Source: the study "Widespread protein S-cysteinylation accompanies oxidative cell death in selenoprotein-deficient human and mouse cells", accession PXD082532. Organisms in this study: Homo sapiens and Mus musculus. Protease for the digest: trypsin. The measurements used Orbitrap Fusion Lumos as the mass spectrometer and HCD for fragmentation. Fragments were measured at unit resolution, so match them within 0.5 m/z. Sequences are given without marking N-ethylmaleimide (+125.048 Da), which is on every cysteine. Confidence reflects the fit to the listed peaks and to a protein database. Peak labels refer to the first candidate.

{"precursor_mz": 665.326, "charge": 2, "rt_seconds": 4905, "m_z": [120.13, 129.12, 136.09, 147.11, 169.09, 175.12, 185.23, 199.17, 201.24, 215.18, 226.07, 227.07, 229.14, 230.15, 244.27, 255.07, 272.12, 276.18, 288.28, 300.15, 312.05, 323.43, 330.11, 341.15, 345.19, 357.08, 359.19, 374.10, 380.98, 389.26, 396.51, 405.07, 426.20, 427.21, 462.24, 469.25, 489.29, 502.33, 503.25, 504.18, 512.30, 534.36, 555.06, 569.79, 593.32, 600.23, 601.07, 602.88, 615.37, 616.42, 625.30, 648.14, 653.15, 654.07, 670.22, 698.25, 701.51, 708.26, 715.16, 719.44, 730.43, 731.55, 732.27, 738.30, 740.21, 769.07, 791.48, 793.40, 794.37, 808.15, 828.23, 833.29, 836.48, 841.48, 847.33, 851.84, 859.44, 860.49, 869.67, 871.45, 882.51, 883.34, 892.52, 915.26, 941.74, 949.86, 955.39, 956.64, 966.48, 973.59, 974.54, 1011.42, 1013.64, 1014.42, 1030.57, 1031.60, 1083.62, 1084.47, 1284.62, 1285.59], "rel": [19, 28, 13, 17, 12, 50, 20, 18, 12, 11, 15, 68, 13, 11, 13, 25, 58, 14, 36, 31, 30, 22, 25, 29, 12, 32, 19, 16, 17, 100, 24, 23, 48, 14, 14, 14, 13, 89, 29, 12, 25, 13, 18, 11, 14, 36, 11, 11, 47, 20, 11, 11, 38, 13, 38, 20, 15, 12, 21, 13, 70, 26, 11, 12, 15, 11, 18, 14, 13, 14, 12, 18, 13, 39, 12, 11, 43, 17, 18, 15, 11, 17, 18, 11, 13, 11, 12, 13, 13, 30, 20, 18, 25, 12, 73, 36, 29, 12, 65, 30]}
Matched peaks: [(175.12, "y1 +R"), (288.28, "y2 +L"), (389.26, "y3 +T"), (502.33, "y4 +I"), (615.37, "y5 +I"), (730.43, "y6 +D"), (859.44, "y7 +E"), (973.59, "y8 +N"), (1030.57, "y9 +G"), (300.15, "b2 +CA"), (357.08, "b3 +G"), (600.23, "b5 +NE"), (715.16, "b6 +D"), (828.23, "b7 +I"), (1083.62, "y10-H2O"), (698.25, "b6-NH3"), (272.12, "a2"), (503.25, "y4+i"), (601.07, "b5+i"), (616.42, "y5+i"), (731.55, "y6+i"), (860.49, "y7+i"), (974.54, "y8+i"), (1031.60, "y9+i"), (1084.47, "y10-H2O+i")]
Best hit: CAGNEDIITLR (0.99)
Calculated monoisotopic mass: 1328.6395 Da
Explained intensity: 41%
Bond coverage: 9 of 10
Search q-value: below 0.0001
Observed mass: 1328.637 Da
Residues the ladder does not order: C1-A2